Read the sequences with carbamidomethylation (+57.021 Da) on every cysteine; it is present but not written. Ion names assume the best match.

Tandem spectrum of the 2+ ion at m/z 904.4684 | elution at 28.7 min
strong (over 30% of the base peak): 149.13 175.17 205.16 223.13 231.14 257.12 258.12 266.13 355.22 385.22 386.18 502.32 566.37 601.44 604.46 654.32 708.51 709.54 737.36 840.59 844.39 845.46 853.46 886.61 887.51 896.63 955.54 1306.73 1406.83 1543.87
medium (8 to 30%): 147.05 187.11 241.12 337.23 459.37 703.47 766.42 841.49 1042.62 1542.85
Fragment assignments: 147.05 y1, 257.12 y2-H2O, 266.13 b2, 337.23 b3, 385.22 y3-H2O, 502.32 y4, 566.37 b6, 601.44 y5, 604.46 b12^2, 703.47 b14^2, 766.42 b8, 840.59 y16^2, 853.46 b9, 955.54 y8, 1042.62 y9, 1306.73 b13, 1542.85 y15
ID: KHAGGDSLSPQEVVQQK
Reliability: 99%
Elemental formula: C76H126N24O27
Theoretical neutral mass: 1806.9224 Da
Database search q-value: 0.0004
Stretches of unproven order: G4-D6, S7-L8, P10-E12

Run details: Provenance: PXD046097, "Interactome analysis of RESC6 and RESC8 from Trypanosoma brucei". Sample origin: Trypanosoma brucei. Biotin labelling (100 µM, 20 min), mitochondrial isolation, streptavidin bead pulldown, SDS-aided on-bead precipitation and trypsin digestion; nano-LC on a 65 cm CSH C18 column, Orbitrap Fusion Lumos, DDA with HCD and ion trap MS2. The sample was digested using trypsin. Peptides were fragmented with HCD and the spectra were recorded on Orbitrap Fusion Lumos. Fragment tolerance: 0.5 m/z.